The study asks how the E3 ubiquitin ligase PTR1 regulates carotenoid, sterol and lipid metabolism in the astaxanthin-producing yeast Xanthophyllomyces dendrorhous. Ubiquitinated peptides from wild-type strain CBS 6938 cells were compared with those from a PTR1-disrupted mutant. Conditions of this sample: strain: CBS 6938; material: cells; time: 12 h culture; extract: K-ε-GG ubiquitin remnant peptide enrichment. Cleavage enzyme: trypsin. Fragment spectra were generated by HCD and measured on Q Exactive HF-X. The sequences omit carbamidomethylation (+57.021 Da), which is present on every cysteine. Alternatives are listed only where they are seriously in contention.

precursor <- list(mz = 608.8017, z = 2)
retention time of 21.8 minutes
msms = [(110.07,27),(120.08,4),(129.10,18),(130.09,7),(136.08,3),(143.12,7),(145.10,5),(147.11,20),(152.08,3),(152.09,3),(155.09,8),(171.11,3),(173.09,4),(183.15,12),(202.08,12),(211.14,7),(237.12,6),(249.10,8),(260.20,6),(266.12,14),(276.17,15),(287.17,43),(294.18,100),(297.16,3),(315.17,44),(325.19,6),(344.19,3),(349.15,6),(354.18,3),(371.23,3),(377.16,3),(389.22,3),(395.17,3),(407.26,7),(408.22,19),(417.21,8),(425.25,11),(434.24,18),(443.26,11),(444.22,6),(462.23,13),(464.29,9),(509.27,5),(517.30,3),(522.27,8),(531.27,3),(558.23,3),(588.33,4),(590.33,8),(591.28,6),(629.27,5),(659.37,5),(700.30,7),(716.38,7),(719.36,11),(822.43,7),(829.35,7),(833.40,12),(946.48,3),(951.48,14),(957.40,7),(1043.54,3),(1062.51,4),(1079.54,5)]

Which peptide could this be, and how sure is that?
1. HQEYAAEQLK (99%)

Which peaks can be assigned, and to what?
110.07,imm H
129.10,y1-H2O
130.09,y1-NH3
136.08,imm Y
147.11,y1
249.10,b2-NH3
260.20,y2
266.12,b2
371.23,y3-NH3
377.16,b3-H2O
395.17,b3
517.30,y4
531.27,y9-H2O++
558.23,b4
588.33,y5
629.27,b5
659.37,y6
700.30,b6
822.43,y7
829.35,b7
951.48,y8
957.40,b8
1062.51,y9-NH3
1079.54,y9